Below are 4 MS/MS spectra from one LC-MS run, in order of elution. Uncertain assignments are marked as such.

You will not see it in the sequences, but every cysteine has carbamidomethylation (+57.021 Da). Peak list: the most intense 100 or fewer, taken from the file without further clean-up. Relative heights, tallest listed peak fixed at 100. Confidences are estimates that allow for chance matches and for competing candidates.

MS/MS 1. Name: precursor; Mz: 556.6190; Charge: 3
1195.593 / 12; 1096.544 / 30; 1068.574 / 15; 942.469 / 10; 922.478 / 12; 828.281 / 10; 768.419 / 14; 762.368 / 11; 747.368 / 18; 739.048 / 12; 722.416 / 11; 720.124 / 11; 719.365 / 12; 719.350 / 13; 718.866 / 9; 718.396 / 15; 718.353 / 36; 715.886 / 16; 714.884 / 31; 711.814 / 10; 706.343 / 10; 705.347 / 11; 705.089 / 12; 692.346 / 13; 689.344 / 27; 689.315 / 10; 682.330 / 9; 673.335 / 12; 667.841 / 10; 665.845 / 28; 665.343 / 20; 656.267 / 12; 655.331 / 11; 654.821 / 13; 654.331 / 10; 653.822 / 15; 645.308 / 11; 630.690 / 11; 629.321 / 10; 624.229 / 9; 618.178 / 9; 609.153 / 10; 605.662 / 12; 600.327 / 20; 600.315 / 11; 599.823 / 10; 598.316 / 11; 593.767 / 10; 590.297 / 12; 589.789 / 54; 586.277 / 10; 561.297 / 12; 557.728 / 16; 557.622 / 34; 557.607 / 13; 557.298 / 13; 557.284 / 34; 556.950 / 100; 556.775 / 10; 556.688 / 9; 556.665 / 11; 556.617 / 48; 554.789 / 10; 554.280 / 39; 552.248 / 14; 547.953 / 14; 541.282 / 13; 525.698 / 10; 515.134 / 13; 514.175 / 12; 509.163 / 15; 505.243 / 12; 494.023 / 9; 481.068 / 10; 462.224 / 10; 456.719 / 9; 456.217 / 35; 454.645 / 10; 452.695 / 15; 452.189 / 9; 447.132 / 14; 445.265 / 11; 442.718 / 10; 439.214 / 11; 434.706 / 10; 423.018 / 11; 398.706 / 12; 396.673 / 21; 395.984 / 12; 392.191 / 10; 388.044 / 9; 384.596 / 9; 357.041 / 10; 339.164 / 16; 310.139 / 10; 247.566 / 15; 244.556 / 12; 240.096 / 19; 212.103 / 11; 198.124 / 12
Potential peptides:
1. QE[-18.0106]VMEGVRPVAQAGSK | 0.85
Annotation: 212.10 -> a2; 240.10 -> b2; 339.16 -> b3; 452.19 -> b4-H2O; 456.22 -> b8++; 456.72 -> b8++ M+1; 554.28 -> b10++; 556.62 -> prec+++; 561.30 -> y6; 589.79 -> b11++; 599.82 -> y12++; 645.31 -> b12-NH3++; 653.82 -> b12++; 656.27 -> b6; 665.34 -> y13++; 665.85 -> y13++ M+1; 689.34 -> b13++; 714.88 -> y14++

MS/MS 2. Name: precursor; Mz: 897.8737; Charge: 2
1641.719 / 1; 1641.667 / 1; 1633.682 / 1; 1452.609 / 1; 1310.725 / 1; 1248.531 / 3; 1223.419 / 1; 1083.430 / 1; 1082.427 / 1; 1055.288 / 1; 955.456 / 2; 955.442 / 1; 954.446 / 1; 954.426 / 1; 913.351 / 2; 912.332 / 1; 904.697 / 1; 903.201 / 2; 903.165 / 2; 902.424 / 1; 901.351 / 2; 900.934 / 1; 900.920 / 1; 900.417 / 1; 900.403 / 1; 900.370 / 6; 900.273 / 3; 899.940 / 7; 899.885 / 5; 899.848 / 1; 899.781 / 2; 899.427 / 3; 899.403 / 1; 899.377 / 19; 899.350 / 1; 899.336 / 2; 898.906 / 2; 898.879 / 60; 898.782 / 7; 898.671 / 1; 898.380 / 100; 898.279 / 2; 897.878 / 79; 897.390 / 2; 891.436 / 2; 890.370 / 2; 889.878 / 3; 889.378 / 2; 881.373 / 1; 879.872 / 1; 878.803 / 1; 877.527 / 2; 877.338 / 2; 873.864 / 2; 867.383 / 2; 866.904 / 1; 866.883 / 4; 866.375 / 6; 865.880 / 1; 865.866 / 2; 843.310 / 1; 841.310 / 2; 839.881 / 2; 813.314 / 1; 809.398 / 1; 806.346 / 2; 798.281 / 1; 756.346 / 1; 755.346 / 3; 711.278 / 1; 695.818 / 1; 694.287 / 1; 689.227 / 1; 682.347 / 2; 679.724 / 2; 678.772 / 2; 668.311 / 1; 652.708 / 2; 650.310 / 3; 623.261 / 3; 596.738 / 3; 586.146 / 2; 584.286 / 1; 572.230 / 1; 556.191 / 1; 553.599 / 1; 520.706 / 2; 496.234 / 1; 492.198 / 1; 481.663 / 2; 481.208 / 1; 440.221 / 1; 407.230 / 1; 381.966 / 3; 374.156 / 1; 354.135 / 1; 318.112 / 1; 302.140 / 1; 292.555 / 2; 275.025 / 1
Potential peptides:
1. PGSTM[+15.9949]GYMAQSTQYEK | 0.75
Annotation: 650.31 -> y5-H2O; 668.31 -> y5; 755.35 -> y6; 756.35 -> y6 M+1; 813.31 -> a8; 841.31 -> b8; 865.88 -> prec-CH4SO++; 866.38 -> y7-NH3; 867.38 -> y7-NH3 M+1; 889.38 -> prec-NH3++; 889.88 -> prec-NH3++ M+1; 897.88 -> prec++; 898.38 -> prec++ M+1; 898.88 -> prec++ M+2; 954.45 -> y8; 1248.53 -> y10; 1452.61 -> y12

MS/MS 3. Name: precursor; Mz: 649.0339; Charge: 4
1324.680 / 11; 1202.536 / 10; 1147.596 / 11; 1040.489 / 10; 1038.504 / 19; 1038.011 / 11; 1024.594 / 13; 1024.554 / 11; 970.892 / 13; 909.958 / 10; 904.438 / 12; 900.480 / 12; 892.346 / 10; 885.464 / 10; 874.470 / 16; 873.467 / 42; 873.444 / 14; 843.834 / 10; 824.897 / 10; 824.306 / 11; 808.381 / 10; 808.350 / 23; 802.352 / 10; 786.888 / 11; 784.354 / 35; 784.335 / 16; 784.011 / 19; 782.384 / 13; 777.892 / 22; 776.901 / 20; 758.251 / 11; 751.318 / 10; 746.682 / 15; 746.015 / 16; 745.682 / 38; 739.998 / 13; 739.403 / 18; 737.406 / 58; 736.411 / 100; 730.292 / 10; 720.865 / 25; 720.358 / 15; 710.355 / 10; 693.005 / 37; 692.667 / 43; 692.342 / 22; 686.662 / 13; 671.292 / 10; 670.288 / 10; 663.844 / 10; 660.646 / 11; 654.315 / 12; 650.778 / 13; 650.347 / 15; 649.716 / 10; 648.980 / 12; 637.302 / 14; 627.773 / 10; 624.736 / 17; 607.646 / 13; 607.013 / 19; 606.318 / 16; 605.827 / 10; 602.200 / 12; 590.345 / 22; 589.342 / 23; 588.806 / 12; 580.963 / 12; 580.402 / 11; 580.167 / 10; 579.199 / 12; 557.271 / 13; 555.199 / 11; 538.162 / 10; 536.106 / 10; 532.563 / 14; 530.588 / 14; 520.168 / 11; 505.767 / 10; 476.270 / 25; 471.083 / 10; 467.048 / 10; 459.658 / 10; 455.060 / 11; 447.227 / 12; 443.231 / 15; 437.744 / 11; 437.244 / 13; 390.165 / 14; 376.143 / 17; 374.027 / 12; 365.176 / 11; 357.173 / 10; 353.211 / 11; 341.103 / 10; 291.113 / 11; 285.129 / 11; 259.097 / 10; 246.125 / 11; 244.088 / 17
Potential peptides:
1. N[+0.9840]GADCPCHQLDNLSHHFLIMGR | 0.85
2. NGADCPCHQ[+0.9840]LDNLSHHFLIMGR | 0.10
The site of the modification is ambiguous.
Annotation for the first candidate: 244.09 -> b3; 341.10 -> b4-H2O; 357.17 -> internal-QLD; 437.24 -> y7++; 437.74 -> y7++ M+1; 476.27 -> y4; 505.77 -> y8++; 589.34 -> y5; 605.83 -> y10++; 692.34 -> y17+++; 720.36 -> y12++; 720.87 -> y12++ M+1; 736.41 -> y6; 745.68 -> y18+++; 746.02 -> y18+++ M+1; 776.90 -> y13++; 784.01 -> y19+++; 873.47 -> y7; 874.47 -> y7 M+1; 1038.01 -> y17++; 1038.50 -> y17++ M+1; 1202.54 -> y20-NH3++; 1324.68 -> y11

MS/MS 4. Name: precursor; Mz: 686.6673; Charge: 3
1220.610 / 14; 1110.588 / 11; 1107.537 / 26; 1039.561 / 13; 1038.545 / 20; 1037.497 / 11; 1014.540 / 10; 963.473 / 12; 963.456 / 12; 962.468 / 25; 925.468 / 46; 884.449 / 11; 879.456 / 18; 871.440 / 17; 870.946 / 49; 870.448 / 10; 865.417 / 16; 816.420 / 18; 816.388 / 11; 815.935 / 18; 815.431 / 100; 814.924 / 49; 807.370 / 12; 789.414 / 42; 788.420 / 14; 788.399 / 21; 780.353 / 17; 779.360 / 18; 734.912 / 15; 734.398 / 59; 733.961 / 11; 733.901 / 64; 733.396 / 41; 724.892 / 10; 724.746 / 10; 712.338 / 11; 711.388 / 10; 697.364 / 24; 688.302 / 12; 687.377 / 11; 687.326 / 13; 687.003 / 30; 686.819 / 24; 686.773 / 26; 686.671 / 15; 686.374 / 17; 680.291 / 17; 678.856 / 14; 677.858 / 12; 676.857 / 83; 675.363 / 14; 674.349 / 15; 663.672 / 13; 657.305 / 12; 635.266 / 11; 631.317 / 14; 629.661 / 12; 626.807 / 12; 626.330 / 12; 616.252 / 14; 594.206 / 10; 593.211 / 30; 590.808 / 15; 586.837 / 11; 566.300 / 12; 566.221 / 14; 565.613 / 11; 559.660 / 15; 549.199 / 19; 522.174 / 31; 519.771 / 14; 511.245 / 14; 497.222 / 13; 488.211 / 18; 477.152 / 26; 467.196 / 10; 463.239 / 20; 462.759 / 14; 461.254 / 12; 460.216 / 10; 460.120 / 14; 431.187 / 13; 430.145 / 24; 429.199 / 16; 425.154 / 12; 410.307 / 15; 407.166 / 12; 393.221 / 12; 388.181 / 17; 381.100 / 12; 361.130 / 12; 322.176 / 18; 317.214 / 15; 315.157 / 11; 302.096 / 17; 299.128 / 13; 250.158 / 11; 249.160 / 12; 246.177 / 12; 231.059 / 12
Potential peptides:
1. AN[+0.9840]DQYLTAAAIHNLDEAVK | 0.95
Annotation: 246.18 -> y2; 302.10 -> b3; 317.21 -> y3; 393.22 -> internal-AAIH; 430.15 -> b4; 463.24 -> y8++; 519.77 -> y9++; 522.17 -> internal-N[+0.9840]DQY; 590.81 -> y11++; 593.21 -> b5; 626.33 -> y12++; 626.81 -> b12-H2O++; 676.86 -> y13++; 686.67 -> prec+++; 687.00 -> prec+++ M+1; 688.30 -> b6-H2O; 724.89 -> y14-NH3++; 733.40 -> y14++; 733.90 -> y14++ M+1; 734.40 -> y14++ M+2; 788.42 -> y7; 814.92 -> y15++; 870.45 -> y16-NH3++; 925.47 -> y8; 1038.55 -> y9

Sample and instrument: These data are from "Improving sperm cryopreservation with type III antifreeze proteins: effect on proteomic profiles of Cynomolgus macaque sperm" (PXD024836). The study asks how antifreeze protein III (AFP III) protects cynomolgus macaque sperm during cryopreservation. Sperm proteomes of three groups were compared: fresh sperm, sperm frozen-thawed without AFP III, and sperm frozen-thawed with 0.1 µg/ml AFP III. Conditions of this sample: organism: Macaca fascicularis; material: sperm. Cleavage enzyme: trypsin. Tandem mass spectra were obtained on timsTOF Pro.